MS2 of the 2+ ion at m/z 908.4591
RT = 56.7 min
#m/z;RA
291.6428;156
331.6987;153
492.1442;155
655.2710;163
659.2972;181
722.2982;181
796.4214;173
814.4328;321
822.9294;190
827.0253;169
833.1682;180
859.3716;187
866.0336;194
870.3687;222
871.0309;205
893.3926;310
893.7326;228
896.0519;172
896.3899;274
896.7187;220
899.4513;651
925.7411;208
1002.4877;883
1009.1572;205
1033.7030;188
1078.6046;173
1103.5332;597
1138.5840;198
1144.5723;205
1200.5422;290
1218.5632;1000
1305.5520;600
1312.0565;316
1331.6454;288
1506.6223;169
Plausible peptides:
- GNLSLLDTPTFFFGMR - 90%
Precursor mass error: +0.6 ppm | Matched intensity: 44% | Cleavages seen: 5 of 15 | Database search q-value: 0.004 | Observed mass: 1814.904 Da
What each peak is: 1002.4877 -> y8, 1103.5332 -> y9, 1218.5632 -> y10, 1331.6454 -> y11, 822.9294 -> y14(2+), 814.4328 -> b8, 1200.5422 -> y10-H2O, 796.4214 -> b8-H2O, 899.4513 -> parent-H2O(2+)

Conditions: Sample species: Staphylococcus aureus. The sample: strain: USA300 JE2; material: cells; medium: tryptic soy agar with 100 mM MgCl2; time: 24 h growth; extract: streptavidin enrichment of probe-labelled proteins. Enzymatic digestion was performed using trypsin. The mass spectrometer used was LTQ Orbitrap, with CID as the fragmentation method.